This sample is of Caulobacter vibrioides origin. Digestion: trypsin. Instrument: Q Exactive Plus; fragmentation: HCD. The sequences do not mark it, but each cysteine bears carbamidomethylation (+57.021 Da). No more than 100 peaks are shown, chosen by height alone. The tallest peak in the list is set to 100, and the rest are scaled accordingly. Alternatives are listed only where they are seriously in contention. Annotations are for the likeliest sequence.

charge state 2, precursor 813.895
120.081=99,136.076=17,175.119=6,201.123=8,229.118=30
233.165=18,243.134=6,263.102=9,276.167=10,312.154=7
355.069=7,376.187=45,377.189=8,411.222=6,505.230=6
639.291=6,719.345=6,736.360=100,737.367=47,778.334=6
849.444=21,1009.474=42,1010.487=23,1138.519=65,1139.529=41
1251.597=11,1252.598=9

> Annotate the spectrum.
y1+ 175.119, y2+ 276.167, y6+ 736.360, y7+ 849.444, y8+ 1009.474, y9+ 1138.519, y10+ 1251.597, b2+ 229.118, b3+ 376.187, b6+ 778.334, a2+ 201.123, internal IE 243.134, internal DF 263.102, internal DFIE 505.230, immonium F 120.081, b3+ iso1 377.189, y6+ iso1 737.367, y9+ iso1 1139.529, y10+ iso1 1252.598

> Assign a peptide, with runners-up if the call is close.
LDFIECIPFSETR
P(correct): 99%